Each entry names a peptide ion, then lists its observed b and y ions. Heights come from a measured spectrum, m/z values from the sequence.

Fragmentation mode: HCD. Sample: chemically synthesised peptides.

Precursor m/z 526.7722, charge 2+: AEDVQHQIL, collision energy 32
132.102 336 y1
201.087 999 b2
245.186 81 y2
316.114 645 b3
340.654 13 b6²⁺
373.245 39 y3
404.683 115 b7²⁺
415.182 68 b4
461.225 13 b8²⁺
510.303 317 y4
543.241 39 b5
638.362 105 y5
680.300 196 b6
737.430 61 y6
808.358 703 b7
852.457 444 y7
921.442 170 b8
981.500 46 y8

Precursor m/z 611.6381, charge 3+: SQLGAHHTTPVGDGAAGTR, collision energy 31
175.119 45 y1
216.098 911 b2
329.182 92 b3
333.188 65 y3
366.183 7 b7²⁺
386.203 31 b4
404.225 131 y4
416.707 48 b8²⁺
450.730 483 y10²⁺
457.241 11 b5
467.230 145 b9²⁺
475.262 63 y5
501.254 49 y11²⁺
515.757 29 b10²⁺
532.284 460 y6
565.291 40 b11²⁺
593.802 19 b12²⁺
594.299 80 b6
620.307 79 y13²⁺
647.311 160 y7
651.315 26 b13²⁺
679.826 73 b14²⁺
688.837 81 y14²⁺
704.332 999 y8
715.345 17 b15²⁺
731.358 71 b7
752.866 305 y16²⁺
779.374 10 b17²⁺
803.401 226 y9
809.408 475 y17²⁺
832.406 56 b8
900.453 573 y10
933.454 194 b9
1001.501 109 y11
1102.549 143 y12
1129.575 16 b11
1186.596 10 b12
1239.608 76 y13

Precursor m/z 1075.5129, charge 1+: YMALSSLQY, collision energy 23
295.111 39 b2
310.140 192 y2
366.148 199 b3
423.224 80 y3
479.232 205 b4
510.256 107 y4
566.264 260 b5
597.288 324 y5
653.296 458 b6
710.372 220 y6
766.380 716 b7
781.409 260 y7
894.439 999 b8
912.450 14 y8

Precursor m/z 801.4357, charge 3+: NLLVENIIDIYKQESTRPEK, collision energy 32
147.113 159 y1
228.134 617 b2
341.218 539 b3
373.208 71 y3
569.329 95 b5
717.389 94 y6
747.383 113 y12²⁺
803.925 195 y13²⁺
846.432 128 y7
917.489 317 y15²⁺
974.490 225 y8
982.010 752 y16²⁺
1015.549 59 b17²⁺
1031.544 999 y17²⁺
1088.086 780 y18²⁺
1102.585 103 y9
1265.648 167 y10
1378.733 68 y11
1493.759 127 y12
1606.844 93 y13

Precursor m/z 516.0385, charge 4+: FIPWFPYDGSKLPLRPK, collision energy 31
147.113 26 y1
244.166 66 y2
261.160 231 b2
305.705 158 y5²⁺
332.550 135 y9³⁺
362.247 44 y6²⁺
370.893 20 y10³⁺
400.267 44 y3
426.295 37 y7²⁺
457.598 136 y12³⁺
469.811 24 y8²⁺
498.322 259 y9²⁺
506.621 119 y13³⁺
513.351 41 y4
544.292 15 b4
555.835 444 y10²⁺
600.998 380 y15³⁺
610.404 999 y5
637.367 178 y11²⁺
685.893 960 y12²⁺
723.488 233 y6
759.427 660 y13²⁺
788.413 13 b6
851.583 33 y7
852.467 138 y14²⁺
938.615 16 y8
995.636 57 y9
1110.663 37 y10
1273.726 15 y11
1370.779 24 y12

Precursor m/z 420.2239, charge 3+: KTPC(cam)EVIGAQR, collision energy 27
175.119 45 y1
187.611 7 y3²⁺
216.122 13 y4²⁺
230.150 31 b2
244.120 7 b4²⁺
272.664 62 y5²⁺
303.178 48 y2
308.642 45 b5²⁺
327.203 7 b3
358.176 25 b6²⁺
374.215 69 y3
414.718 3 b7²⁺
431.236 999 y4
487.233 63 b4
515.261 14 y9²⁺
544.320 549 y5
565.785 3 y10²⁺
616.276 309 b5
643.389 46 y6
715.344 289 b6
772.431 7 y7
828.428 10 b7
885.450 5 b8